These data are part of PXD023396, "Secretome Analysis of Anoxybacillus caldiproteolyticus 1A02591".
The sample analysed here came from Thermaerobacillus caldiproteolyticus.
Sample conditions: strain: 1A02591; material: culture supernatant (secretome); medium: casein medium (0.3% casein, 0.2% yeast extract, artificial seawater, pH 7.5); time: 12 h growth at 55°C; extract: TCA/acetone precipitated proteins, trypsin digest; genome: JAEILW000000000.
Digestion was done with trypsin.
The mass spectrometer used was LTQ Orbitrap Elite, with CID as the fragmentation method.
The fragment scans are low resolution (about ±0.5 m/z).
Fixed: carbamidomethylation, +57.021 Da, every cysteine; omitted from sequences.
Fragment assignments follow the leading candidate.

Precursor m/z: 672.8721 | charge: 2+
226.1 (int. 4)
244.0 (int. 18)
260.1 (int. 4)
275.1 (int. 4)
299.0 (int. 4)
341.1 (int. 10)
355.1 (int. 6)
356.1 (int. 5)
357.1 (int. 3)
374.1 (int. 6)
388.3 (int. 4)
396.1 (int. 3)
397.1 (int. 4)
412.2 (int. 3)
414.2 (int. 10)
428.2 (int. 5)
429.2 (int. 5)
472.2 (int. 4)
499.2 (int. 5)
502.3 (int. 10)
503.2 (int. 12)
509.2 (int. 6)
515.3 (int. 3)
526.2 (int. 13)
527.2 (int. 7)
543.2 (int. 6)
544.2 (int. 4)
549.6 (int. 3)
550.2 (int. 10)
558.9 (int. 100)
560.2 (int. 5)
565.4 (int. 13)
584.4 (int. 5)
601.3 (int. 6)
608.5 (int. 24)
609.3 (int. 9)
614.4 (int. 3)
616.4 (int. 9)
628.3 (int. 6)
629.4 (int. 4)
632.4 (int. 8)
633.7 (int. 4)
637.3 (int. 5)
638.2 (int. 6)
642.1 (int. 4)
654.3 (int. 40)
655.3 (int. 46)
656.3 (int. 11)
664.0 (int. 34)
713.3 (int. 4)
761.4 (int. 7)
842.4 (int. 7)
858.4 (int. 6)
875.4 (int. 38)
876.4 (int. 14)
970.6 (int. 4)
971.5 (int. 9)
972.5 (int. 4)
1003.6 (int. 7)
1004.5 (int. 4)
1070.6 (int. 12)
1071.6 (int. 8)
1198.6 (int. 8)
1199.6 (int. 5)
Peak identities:
- 275.1: y2
- 374.1: y3
- 503.2: y4
- 632.4: y5
- 761.4: y6
- 875.4: y7
- 1003.6: y8
- 502.3: y8 2+
- 558.9: y9 2+
- 616.4: y10 2+
- 584.4: b5
- 713.3: b6
- 842.4: b7
- 971.5: b8
- 1070.6: b9
- 1198.6: b10
- 614.4: y5-H2O
- 858.4: y7-NH3
- 664.0: precursor-H2O 2+
- 876.4: y7 isotope
- 972.5: b8 isotope
- 1004.5: y8 isotope
- 1071.6: b9 isotope
- 1199.6: b10 isotope
Candidate: LDLKNEEEVKK (firm, 99%)
Modifications: none
Formula: C58H101N15O21
Mass error: +0.0 ppm
Intensity explained: 49%
Cleavages seen: 10 of 10
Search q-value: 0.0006
From protein: DNA topoisomerase 1 (topA, A0A7V9Z4R7)
Location: 216-226
Taxon: Thermaerobacillus caldiproteolyticus
Precursor neutral mass: 1343.730 Da